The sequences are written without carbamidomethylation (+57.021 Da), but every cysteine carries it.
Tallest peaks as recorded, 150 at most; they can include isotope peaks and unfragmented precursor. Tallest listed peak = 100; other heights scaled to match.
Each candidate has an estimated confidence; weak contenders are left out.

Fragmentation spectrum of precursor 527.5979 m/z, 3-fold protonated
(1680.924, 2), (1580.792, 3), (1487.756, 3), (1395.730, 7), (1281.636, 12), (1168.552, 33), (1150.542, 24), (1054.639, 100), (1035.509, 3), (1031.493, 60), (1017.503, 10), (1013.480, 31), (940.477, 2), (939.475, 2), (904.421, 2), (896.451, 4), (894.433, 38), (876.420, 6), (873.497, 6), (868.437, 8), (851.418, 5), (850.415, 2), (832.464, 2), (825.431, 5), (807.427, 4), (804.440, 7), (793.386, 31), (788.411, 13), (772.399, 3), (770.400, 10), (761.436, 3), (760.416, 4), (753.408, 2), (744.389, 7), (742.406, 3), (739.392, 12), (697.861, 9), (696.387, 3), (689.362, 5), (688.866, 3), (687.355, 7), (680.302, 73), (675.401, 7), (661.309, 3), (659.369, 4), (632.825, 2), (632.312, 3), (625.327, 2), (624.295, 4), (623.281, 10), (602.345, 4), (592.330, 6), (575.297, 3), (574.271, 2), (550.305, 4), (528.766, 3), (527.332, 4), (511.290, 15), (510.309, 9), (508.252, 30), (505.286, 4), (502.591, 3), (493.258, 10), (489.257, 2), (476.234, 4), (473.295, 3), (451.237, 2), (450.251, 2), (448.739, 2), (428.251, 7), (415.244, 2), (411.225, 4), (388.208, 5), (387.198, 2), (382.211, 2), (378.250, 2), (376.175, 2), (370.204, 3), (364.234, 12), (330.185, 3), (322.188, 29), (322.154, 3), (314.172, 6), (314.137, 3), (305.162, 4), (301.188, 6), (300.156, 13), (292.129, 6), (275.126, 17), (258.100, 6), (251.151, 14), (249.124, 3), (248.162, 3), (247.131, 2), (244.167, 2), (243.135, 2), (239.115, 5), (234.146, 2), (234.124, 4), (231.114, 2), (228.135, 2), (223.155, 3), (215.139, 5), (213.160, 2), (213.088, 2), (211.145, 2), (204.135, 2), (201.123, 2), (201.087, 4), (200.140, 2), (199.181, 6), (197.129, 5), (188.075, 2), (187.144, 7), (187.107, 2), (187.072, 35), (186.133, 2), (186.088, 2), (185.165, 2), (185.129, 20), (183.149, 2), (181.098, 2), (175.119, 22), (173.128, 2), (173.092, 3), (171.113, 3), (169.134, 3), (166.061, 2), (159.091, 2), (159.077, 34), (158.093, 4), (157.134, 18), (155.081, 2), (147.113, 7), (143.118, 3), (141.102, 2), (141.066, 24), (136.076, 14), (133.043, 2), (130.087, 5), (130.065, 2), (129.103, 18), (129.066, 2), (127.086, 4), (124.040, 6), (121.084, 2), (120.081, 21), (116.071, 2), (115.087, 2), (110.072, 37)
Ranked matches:
1) GELLHHTLGDGEFR	99%
Monoisotopic mass: 1579.7743 Da
Mass error: -1.5 ppm
Share of listed intensity explained: 55%
Backbone bonds with an ion: 11 of 13
Measured neutral mass: 1579.772 Da
Fragment assignments:
- y1, 175.119
- y2, 322.188
- y4, 508.252
- y5, 623.281
- y6, 680.302
- y7, 793.386
- y8, 894.433
- y9, 1031.493
- y10, 1168.552
- y11, 1281.636
- y12²⁺, 697.861
- b2, 187.072
- b3, 300.156
- b5, 550.305
- b6, 687.355
- b7, 788.411
- y1-NH3, 158.093
- y2-NH3, 305.162
- y8-H2O, 876.420
- y9-H2O, 1013.480
- y10-H2O, 1150.542
- y11-H2O²⁺, 632.312
- b7-H2O, 770.400
- a2, 159.077
- a7, 760.416
- prec, 1580.792
- int. LG-CO, 143.118
- int. LG, 171.113
- int. TL-CO, 187.144
- int. TL-H2O, 197.129
- int. TL, 215.139
- int. LH-CO, 223.155
- int. HT, 239.115
- int. EL, 243.135
- int. HH-CO, 247.131
- int. LH, 251.151
- int. HH, 275.126
- int. LLH, 364.234
- int. HHT, 376.175
- int. LHH, 388.208
- int. LHHT, 489.257
- H immonium, 110.072
- F immonium, 120.081
- F immonium isotope, 121.084
- b2 isotope, 188.075

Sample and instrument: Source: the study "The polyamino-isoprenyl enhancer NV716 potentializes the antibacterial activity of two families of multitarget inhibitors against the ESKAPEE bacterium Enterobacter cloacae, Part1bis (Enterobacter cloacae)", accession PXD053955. The sample was obtained from Enterobacter cloacae. The sample: strain: ATCC 23355; material: cell lysate; extract: streptavidin enrichment of click-labelled proteins. The digest was prepared with trypsin. The peptides were measured on Q Exactive Plus. Charge deconvolution was applied to those fragments whose charge was readable.